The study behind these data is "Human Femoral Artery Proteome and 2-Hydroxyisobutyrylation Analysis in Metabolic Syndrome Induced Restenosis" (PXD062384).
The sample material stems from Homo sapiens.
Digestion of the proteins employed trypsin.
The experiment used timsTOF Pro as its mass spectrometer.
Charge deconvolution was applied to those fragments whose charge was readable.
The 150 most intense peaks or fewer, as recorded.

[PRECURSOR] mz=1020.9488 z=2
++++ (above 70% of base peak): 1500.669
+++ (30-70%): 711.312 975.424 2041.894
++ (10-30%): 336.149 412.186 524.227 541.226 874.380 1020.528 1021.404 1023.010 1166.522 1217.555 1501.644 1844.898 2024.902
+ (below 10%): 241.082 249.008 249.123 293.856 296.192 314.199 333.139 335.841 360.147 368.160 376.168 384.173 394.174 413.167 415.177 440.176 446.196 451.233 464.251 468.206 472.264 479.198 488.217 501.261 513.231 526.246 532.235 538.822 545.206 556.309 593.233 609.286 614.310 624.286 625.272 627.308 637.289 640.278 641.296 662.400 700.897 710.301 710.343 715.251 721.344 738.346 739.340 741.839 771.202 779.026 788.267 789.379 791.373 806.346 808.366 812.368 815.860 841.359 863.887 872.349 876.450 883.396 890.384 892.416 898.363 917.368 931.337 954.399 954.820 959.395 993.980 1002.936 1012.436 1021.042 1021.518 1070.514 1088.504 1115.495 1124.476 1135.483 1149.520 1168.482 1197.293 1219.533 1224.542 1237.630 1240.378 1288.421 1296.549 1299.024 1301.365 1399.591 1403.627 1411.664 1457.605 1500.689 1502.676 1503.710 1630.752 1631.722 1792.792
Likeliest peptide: TFYEPGEEITYSC(cam)KPGY (very strong, 99%)
Share of listed intensity explained: 42%; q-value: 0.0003; Source protein: Beta-2-glycoprotein 1 (APOH, P02749); Precursor neutral mass: 2039.883 Da; Stretches of unproven order: T1-F2, G6-E7, P15-Y17
Ion assignments: 336.149: y_3, 464.251: y_4, 624.286: y_5, 711.312: y_6, 874.380: y_7, 975.424: y_8, 488.217: y_8²⁺, 1088.504: y_9, 1217.555: y_10, 609.286: y_10²⁺, 1403.627: y_12, 1500.669: y_13, 1792.792: y_15, 249.123: b_2, 412.186: b_3, 541.226: b_4, 1070.514: y_9-H2O, 741.839: y_13-H2O²⁺, 394.174: b_3-H2O, 806.346: b_7-H2O, 1149.520: b_10-H2O, 1399.591: b_12-H2O, 513.231: a_4, 1012.436: precursor-NH3²⁺, 376.168: SC(cam)K internal, 413.167: EPGE internal